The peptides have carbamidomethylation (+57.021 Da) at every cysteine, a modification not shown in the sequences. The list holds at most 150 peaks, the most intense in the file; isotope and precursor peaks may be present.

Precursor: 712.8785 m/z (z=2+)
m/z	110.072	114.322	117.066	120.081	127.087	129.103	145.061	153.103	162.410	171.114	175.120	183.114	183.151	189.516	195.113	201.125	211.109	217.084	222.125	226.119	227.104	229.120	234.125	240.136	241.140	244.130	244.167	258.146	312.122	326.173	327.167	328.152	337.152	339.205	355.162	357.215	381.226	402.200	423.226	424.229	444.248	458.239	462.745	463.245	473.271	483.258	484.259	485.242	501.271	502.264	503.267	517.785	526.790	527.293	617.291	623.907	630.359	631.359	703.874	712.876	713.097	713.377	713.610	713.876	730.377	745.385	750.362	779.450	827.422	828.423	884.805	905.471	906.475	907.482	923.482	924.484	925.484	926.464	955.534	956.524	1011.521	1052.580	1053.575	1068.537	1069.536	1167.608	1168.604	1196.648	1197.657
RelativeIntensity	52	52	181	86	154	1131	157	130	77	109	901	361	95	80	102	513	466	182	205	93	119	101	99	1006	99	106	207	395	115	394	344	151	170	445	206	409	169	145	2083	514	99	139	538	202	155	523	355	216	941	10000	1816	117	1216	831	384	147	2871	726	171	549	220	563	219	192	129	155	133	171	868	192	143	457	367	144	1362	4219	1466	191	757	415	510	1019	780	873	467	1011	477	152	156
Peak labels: 175.120 = y1 +R; 502.264 = y4 +PTE; 617.291 = y5 +D; 730.377 = y6 +L; 827.422 = y7 +P; 924.484 = y8 +P; 462.745 = y8^2+; 1011.521 = y9 +S; 1068.537 = y10 +G; 1167.608 = y11 +V; 258.146 = b2 +KE; 357.215 = b3 +V; 501.271 = b5 +GS; 923.482 = b9; 485.242 = y4-NH3; 240.136 = b2-H2O; 339.205 = b3-H2O; 483.258 = b5-H2O; 905.471 = b9-H2O; 473.271 = a5; 703.874 = parent-H2O^2+; 712.876 = parent^2+; 117.066 = int GS-CO; 145.061 = int GS; 195.113 = int PP; 201.125 = int EV-CO; 211.109 = int EV-H2O; 226.119 = int VGS-H2O; 229.120 = int EV; 244.130 = int VGS; 326.173 = int PLD; 328.152 = int PTE; 423.226 = int PPLD; 241.140 = b2-H2O isotope; 424.229 = int PPLD isotope; 463.245 = y8^2+ isotope; 484.259 = b5-H2O isotope; 503.267 = y4 isotope; 713.377 = parent^2+ isotope; 713.876 = parent^2+ 2nd isotope; 828.423 = y7 isotope; 906.475 = b9-H2O isotope; 907.482 = b9-H2O 2nd isotope; 925.484 = y8 isotope; 1069.536 = y10 isotope; 1168.604 = y11 isotope
Top hit: KEVGSPPLDPTER, 90%
Molecular formula: C61H101N17O22
Calculated mass: 1423.7307 Da
Mass error: +8.2 ppm
Bond coverage: 9 of 12
Protein: KIF-binding protein (KIFBP, Q96EK5)
Position in protein: 174-186
Precursor neutral mass: 1423.742 Da

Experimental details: The sample is from Homo sapiens. Precursor fragmentation: HCD.